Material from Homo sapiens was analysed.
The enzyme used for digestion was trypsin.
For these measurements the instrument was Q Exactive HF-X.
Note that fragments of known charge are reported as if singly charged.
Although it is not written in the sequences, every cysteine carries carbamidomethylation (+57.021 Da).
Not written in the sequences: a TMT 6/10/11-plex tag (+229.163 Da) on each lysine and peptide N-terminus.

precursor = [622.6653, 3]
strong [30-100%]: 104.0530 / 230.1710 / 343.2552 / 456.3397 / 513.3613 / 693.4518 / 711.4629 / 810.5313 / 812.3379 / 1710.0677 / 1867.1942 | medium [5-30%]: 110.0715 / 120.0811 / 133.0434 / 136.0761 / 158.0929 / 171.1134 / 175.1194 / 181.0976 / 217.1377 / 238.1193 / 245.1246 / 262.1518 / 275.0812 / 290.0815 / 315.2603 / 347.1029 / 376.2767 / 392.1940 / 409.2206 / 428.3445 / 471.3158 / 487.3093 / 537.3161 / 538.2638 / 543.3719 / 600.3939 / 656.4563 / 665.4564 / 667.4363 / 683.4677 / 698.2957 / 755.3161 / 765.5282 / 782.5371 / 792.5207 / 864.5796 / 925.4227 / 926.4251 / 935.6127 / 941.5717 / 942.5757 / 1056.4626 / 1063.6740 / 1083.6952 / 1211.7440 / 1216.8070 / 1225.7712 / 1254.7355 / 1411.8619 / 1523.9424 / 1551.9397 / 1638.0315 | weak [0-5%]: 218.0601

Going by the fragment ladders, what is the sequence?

The precursor appears at m/z 622.6653 with charge 3+; its neutral mass is 1864.974 Da.

Series: y; read from: C-terminus; start: water plus a proton (19.018):
y1 175.1194: +156.1016 = R
y2 262.1518: +87.0324 = S
y3 409.2206: +147.0688 = F
y4 538.2638: +129.0432 = E
y5 698.2957: +160.0319 = C(+57.02)
y6 755.3161: +57.0204 = G
y7 812.3379: +57.0218 = G
y8 925.4227: +113.0848 = L/I
y9 1056.4626: +131.0399 = M
Spacing between the final y ion and MH+: 809.52 = an unresolved gap

Series: b; read from: N-terminus; start: a proton (1.007):
b1 343.2552: +342.2479 = L/I with the terminal +229.16
b2 456.3397: +113.0845 = L/I
b3 513.3613: +57.0216 = G
b5 711.4629: +198.1016 = a gap that may be P + T (this step gives no order)
b6 810.5313: +99.0684 = V
b7 941.5717: +131.0404 = M

Sequence with mass gaps: LLG[gap 198.1016]VMLGGCEFSR. L is written for L/I.

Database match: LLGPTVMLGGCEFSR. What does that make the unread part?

The gap of 198.1016 is PT, calculated 198.100.
Peptide mass: 1864.974 Da (calculated).

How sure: almost certain
Peak annotations:
175.1194 y1
262.1518 y2
409.2206 y3
538.2638 y4
698.2957 y5
755.3161 y6
812.3379 y7
925.4227 y8
1056.4626 y9
343.2552 b1
456.3397 b2
513.3613 b3
711.4629 b5
810.5313 b6
941.5717 b7
158.0929 y1-NH3
245.1246 y2-NH3
392.1940 y3-NH3
693.4518 b5-H2O
792.5207 b6-H2O
315.2603 a1
428.3445 a2
683.4677 a5
782.5371 a6
171.1134 int. LG
218.0601 int. GC
275.0812 int. GGC
290.0815 int. CE
347.1029 int. GCE
104.0530 M immonium
120.0811 F immonium
133.0434 C(cam) immonium
230.1710 whole tag